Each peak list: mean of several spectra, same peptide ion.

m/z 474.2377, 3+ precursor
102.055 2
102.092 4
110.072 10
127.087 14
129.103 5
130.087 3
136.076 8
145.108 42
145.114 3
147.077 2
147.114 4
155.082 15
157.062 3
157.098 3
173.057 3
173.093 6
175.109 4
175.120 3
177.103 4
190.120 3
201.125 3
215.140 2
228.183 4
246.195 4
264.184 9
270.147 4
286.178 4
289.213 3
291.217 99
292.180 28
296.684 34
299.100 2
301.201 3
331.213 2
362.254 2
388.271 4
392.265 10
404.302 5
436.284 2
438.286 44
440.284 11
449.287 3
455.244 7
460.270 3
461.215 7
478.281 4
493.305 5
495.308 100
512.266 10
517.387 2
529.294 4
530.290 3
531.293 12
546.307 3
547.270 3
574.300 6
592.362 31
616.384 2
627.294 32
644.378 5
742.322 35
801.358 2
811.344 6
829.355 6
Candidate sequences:
  [iTRAQ4plex]-FYGDDSPGFK[iTRAQ4plex] 99%
Mods: an iTRAQ 4-plex tag on the N-terminus and an iTRAQ 4-plex tag on K10; Monoisotopic mass: 1419.6914 Da; Cleavages seen: 9 of 9
Fragment assignments:
mz,ion
495.308,y3
291.217,y1
438.286,y2
145.108,intact tag
742.322,b5
296.684,y4^2
627.294,b4
592.362,y4
292.180,b1
155.082,internal-PG
127.087,internal-PG-28
512.266,b3
264.184,a1
136.076,imm. Y
455.244,b2
829.355,b6
811.344,b6-18
478.281,y3-17
173.057,internal-GD
801.358,a6

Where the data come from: Material from Plasmodium falciparum was analysed. The fragmentation method was HCD.